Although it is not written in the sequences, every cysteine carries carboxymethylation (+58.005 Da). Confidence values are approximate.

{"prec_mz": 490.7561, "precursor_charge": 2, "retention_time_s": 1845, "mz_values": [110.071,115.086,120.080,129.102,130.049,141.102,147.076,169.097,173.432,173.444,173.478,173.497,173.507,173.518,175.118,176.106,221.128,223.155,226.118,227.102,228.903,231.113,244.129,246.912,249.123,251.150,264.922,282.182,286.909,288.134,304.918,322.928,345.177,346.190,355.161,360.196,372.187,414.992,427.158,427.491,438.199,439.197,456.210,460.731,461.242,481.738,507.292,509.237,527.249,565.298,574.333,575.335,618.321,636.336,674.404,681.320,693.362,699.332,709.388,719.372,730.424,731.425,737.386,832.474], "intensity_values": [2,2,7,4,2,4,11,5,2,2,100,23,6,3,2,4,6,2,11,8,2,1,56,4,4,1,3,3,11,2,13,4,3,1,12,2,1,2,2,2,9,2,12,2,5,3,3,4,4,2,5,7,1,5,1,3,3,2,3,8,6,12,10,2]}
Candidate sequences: {"APIPQETPQ": "99%"}
Theoretical neutral mass: 979.4975 Da
Mass error: +0.2 ppm
Share of listed intensity explained: 37%
Backbone bonds with an ion: 6 of 8
Neutral mass: 979.498 Da
Residues the ladder does not order: A1-P2, P4-Q5
Annotation:
| m/z | ion |
|---|---|
| 130.049 | y1-17 |
| 141.102 | a2 |
| 147.076 | y1 |
| 169.097 | b2 |
| 226.118 | y2-18 |
| 227.102 | y2-17 |
| 244.129 | y2 |
| 282.182 | b3 |
| 345.177 | y3 |
| 355.161 | PQE internal |
| 456.210 | y4-18 |
| 507.292 | b5 |
| 565.298 | PIPQE internal |
| 618.321 | b6-18 |
| 636.336 | b6 |
| 681.320 | y6-18 |
| 699.332 | y6 |
| 709.388 | a7 |
| 719.372 | b7-18 |
| 737.386 | b7 |

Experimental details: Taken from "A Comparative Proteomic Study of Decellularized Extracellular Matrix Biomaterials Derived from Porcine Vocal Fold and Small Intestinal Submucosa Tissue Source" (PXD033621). Sample organism: Sus scrofa. Experimental condition: material: small intestinal submucosa; treatment: decellularized (commercial). enzyme=trypsin. The data come from Orbitrap Fusion.